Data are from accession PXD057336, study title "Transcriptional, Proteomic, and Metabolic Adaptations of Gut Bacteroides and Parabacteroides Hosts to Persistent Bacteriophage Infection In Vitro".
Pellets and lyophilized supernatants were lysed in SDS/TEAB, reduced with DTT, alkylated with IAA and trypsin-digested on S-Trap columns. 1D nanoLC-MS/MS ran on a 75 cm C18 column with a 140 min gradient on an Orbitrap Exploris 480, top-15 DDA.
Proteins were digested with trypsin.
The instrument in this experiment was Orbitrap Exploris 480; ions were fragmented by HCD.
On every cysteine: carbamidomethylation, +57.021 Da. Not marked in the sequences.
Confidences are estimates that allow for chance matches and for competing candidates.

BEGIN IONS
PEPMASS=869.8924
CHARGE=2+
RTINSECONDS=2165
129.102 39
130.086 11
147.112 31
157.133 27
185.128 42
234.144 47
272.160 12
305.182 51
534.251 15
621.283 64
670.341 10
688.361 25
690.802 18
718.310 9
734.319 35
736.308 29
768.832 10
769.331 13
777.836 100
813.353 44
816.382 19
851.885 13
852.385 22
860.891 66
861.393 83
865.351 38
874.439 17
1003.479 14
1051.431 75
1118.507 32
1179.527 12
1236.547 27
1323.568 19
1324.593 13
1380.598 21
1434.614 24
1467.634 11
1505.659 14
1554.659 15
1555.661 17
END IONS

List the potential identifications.
1) LASSGSGKWEDSGGDASK - secure, 99%

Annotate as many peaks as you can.
y16²⁺ 777.836, parent-H2O²⁺ isotope 861.393, y10 1051.431, parent-H2O²⁺ 860.891, y7 621.283, y3 305.182, y2 234.144, y17²⁺ 813.353, b2 185.128, y1-H2O 129.102, y9 865.351, y15²⁺ 734.319, b11 1118.507, y1 147.112, y8 736.308, a2 157.133, y12 1236.547, b8 688.361, b15 1434.614, y14 1380.598, y13 1323.568, y14²⁺ 690.802, b9 874.439, y16 isotope 1555.661, y6 534.251, y16 1554.659, b10 1003.479, b16 1505.659, y16-H2O²⁺ isotope 769.331, y11 1179.527, b3 272.160, y1-NH3 130.086, y15 1467.634, y16-H2O²⁺ 768.832